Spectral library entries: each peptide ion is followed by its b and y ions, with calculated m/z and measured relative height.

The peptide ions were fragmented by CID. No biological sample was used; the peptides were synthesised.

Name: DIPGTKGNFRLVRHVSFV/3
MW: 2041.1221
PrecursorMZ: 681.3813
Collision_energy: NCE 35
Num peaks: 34
229.12 2 b_2
265.15 1 y_2
326.17 1 b_3
335.18 1 b_7(2+)
352.19 1 y_3
383.19 1 b_4
392.20 1 b_8(2+)
422.25 1 y_7(2+)
451.26 1 y_4
478.79 1 y_8(2+)
484.24 1 b_5
543.79 1 b_10(2+)
588.31 1 y_5
600.33 14 b_11(2+)
612.34 1 b_6
630.37 1 y_10(2+)
649.86 8 b_12(2+)
715.90 11 y_12(2+)
727.91 1 b_13(2+)
744.42 1 y_6
779.95 6 y_13(2+)
783.40 1 b_8
796.44 1 b_14(2+)
830.48 5 y_14(2+)
843.48 1 y_7
845.98 1 b_15(2+)
858.99 19 y_15(2+)
889.49 1 b_16(2+)
907.51 100 y_16(2+)
930.47 1 b_9
956.57 1 y_8
1086.57 1 b_10
1259.74 1 y_10
1373.78 1 y_11

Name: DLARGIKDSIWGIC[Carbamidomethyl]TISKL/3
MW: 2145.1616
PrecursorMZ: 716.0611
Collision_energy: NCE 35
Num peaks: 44
229.12 7 b_2
257.14 1 b_5(2+)
260.20 13 y_2
281.18 1 y_5(2+)
300.16 9 b_3
347.23 17 y_3
361.20 2 y_6(2+)
377.73 2 b_7(2+)
435.25 12 b_8(2+)
446.25 7 y_8(2+)
456.26 12 b_4
460.31 6 y_4
478.76 6 b_9(2+)
513.28 9 b_5
535.30 11 b_10(2+)
539.29 20 y_9(2+)
561.36 16 y_5
626.36 87 b_6
628.34 44 b_11(2+)
639.35 13 y_11(2+)
656.85 12 b_12(2+)
721.39 6 y_6
754.46 20 b_7
760.91 9 y_13(2+)
793.41 24 b_14(2+)
817.45 15 y_14(2+)
834.48 29 y_7
843.94 24 b_15(2+)
869.48 30 b_8
891.50 96 y_8
900.48 70 b_16(2+)
924.01 7 y_16(2+)
943.99 100 b_17(2+)
956.52 8 b_9
959.53 34 y_17(2+)
1008.04 63 b_18(2+)
1069.60 16 b_10
1077.58 74 y_9
1190.66 3 y_10
1255.68 3 b_11
1277.69 4 y_11
1312.70 1 b_12
1392.72 1 y_12
1425.78 1 b_13

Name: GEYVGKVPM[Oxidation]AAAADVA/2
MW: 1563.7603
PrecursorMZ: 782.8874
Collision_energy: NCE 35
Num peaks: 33
304.15 1 y_3
350.13 2 b_3
375.19 2 y_4
446.22 2 y_5
449.20 4 b_4
489.24 1 b_9(2+)
506.22 2 b_5
517.26 1 y_6
530.28 1 y_11(2+)
560.28 3 b_11(2+)
588.30 2 y_7
595.80 3 b_12(2+)
608.32 1 y_13(2+)
631.32 6 b_13(2+)
634.32 6 b_6
688.83 28 b_14(2+)
733.39 29 b_7
735.33 5 y_8
738.36 100 b_15(2+)
754.38 3 y_15(2+)
830.44 1 b_8
832.39 27 y_9
931.46 4 y_10
977.48 3 b_9
1048.51 4 b_10
1059.55 1 y_11
1116.57 6 y_12
1119.55 6 b_11
1190.59 9 b_12
1215.64 1 y_13
1261.62 1 b_13
1376.65 1 b_14
1378.70 1 y_14

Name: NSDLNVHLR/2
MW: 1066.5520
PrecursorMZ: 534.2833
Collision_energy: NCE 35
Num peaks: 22
175.12 12 y_1
202.08 24 b_2
262.67 1 y_4(2+)
288.20 33 y_2
317.11 29 b_3
319.69 3 y_5(2+)
376.23 24 y_6(2+)
390.69 1 b_7(2+)
425.26 100 y_3
430.19 12 b_4
433.75 51 y_7(2+)
447.23 1 b_8(2+)
477.26 41 y_8(2+)
524.33 40 y_4
544.24 8 b_5
638.37 87 y_5
643.30 21 b_6
751.46 56 y_6
780.36 22 b_7
866.48 53 y_7
893.45 21 b_8
953.52 4 y_8

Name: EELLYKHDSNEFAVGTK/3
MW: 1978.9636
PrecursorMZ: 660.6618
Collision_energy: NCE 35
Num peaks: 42
238.15 1 y_5(2+)
248.16 2 y_2
259.09 10 b_2
305.18 15 y_3
311.68 1 y_6(2+)
372.18 10 b_3
376.20 1 y_7(2+)
388.71 1 b_6(2+)
404.25 10 y_4
433.22 2 y_8(2+)
457.24 4 b_7(2+)
475.29 21 y_5
476.74 7 y_9(2+)
485.26 5 b_4
514.76 11 b_8(2+)
534.25 4 y_10(2+)
558.27 7 b_9(2+)
602.78 41 y_11(2+)
615.29 8 b_10(2+)
622.36 52 y_6
666.83 34 y_12(2+)
679.81 9 b_11(2+)
751.40 27 y_7
753.35 6 b_12(2+)
776.42 2 b_6
788.87 3 b_13(2+)
804.90 100 y_14(2+)
865.44 26 y_8
866.91 13 b_15(2+)
913.48 1 b_7
917.44 13 b_16(2+)
925.97 3 y_16(2+)
952.47 40 y_9
1028.50 3 b_8
1067.50 22 y_10
1115.54 1 b_9
1204.56 11 y_11
1229.58 1 b_10
1332.65 1 y_12
1358.62 1 b_11
1495.72 1 y_13
1576.73 1 b_13

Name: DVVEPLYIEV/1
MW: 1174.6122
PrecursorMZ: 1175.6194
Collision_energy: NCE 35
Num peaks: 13
360.21 1 y_3
443.21 2 b_4
523.28 1 y_4
540.27 1 b_5
636.36 1 y_5
653.35 5 b_6
733.41 45 y_6
816.41 36 b_7
862.46 12 y_7
929.50 100 b_8
961.52 5 y_8
1058.54 57 b_9
1060.59 1 y_9

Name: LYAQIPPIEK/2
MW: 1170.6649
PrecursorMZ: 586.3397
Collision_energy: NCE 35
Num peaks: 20
276.16 9 y_2
277.15 40 b_2
292.18 1 y_5(2+)
348.19 20 b_3
389.24 4 y_3
412.75 2 y_7(2+)
448.27 27 y_8(2+)
476.25 47 b_4
486.29 21 y_4
529.80 12 y_9(2+)
583.34 1 y_5
589.33 1 b_5
686.39 6 b_6
696.43 63 y_6
783.44 1 b_7
824.49 39 y_7
895.52 100 y_8
896.52 48 b_8
1025.57 8 b_9
1058.59 1 y_9

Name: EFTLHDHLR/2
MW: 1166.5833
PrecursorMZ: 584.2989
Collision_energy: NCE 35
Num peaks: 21
175.12 7 y_1
277.12 5 b_2
288.20 10 y_2
339.18 35 y_5(2+)
372.17 2 b_6(2+)
378.17 15 b_3
395.72 12 y_6(2+)
425.26 83 y_3
446.24 75 y_7(2+)
491.25 3 b_4
497.24 3 b_8(2+)
519.78 55 y_8(2+)
540.29 84 y_4
628.31 16 b_5
677.35 100 y_5
743.34 39 b_6
790.43 29 y_6
880.39 8 b_7
891.48 24 y_7
993.48 12 b_8
1038.55 3 y_8

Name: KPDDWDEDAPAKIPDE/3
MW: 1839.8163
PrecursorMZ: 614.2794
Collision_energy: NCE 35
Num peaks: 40
226.15 1 b_2
263.09 2 y_2
301.16 1 y_5(2+)
321.65 1 b_5(2+)
336.68 1 y_6(2+)
341.18 1 b_3
360.14 26 y_3
379.16 1 b_6(2+)
385.21 100 y_7(2+)
420.73 7 y_8(2+)
443.68 1 b_7(2+)
456.21 1 b_4
473.22 3 y_4
478.24 2 y_9(2+)
501.20 9 b_8(2+)
536.71 49 b_9(2+)
542.76 1 y_10(2+)
585.24 7 b_10(2+)
600.27 1 y_11(2+)
601.32 5 y_5
620.76 1 b_11(2+)
642.29 1 b_5
672.36 9 y_6
684.81 6 b_12(2+)
693.31 1 y_12(2+)
741.35 74 b_13(2+)
750.83 1 y_13(2+)
757.32 2 b_6
769.41 79 y_7
789.88 4 b_14(2+)
808.34 1 y_14(2+)
840.45 2 y_8
847.39 10 b_15(2+)
886.36 3 b_7
955.47 1 y_9
1001.38 6 b_8
1072.42 40 b_9
1169.47 1 b_10
1240.51 1 b_11
1368.61 1 b_12